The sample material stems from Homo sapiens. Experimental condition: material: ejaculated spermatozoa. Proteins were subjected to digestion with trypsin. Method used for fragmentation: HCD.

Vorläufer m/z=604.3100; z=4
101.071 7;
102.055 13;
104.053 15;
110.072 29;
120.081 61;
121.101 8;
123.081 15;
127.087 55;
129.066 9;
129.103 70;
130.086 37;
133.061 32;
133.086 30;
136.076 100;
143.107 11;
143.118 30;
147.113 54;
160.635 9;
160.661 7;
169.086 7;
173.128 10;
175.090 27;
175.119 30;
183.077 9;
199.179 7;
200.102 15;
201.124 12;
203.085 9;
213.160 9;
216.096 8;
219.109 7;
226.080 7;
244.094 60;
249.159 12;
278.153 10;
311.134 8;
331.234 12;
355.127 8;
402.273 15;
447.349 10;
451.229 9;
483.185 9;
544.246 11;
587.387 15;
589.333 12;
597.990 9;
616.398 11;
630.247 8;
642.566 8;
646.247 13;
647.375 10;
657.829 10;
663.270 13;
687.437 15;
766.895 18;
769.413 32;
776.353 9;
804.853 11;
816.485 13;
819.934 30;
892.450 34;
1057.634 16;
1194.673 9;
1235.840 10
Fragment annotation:
imm. Q	101.071
imm. E	102.055
imm. H	110.072
y1-H2O	129.103
y1-NH3	130.086
imm. Y	136.076
y1	147.113
internal QA	200.102
a2	216.096
b2-H2O	226.080
b2	244.094
y3	331.234
y4	402.273
y11-NH3++	589.333
y6	616.398
b6-NH3	646.247
y12++	647.375
b6	663.270
y7	687.437
y14++	769.413
b7	776.353
y8	816.485
y15++	819.934
y10	1057.634
y11	1194.673
Proposed sequence: DQAQYGLTDEVHQLEATIAALK (0.99)
Error: -0.7 ppm | Backbone bonds with an ion: 13 of 21 | Species: Homo sapiens